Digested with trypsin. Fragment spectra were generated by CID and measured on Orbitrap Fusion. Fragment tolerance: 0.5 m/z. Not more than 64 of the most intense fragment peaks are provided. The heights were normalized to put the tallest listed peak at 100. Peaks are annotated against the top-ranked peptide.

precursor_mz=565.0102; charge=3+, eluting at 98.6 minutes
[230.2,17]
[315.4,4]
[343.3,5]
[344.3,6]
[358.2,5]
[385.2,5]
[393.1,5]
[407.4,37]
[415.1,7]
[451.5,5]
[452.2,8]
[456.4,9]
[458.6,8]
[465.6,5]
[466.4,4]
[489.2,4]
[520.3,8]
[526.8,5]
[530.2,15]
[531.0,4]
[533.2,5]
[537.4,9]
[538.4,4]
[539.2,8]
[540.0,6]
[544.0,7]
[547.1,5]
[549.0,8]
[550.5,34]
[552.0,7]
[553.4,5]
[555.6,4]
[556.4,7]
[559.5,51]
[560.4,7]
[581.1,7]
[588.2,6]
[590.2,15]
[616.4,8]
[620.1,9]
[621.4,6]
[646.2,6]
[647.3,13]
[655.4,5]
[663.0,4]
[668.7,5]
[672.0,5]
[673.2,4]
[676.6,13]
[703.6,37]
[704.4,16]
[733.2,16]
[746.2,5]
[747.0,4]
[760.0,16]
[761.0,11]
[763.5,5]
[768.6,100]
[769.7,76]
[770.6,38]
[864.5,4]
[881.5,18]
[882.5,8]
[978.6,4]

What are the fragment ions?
[(616.4, "y5+"), (763.5, "y6+"), (864.5, "y7+"), (978.6, "y8+"), (590.2, "b6++"), (703.6, "b8++"), (760.0, "b9++")]

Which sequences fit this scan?
- (tmt)-K(tmt)QNTFTLNLR	very high, 99%

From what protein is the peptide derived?
B-cell receptor CD22 (CD22, P20273), residues 288 to 297.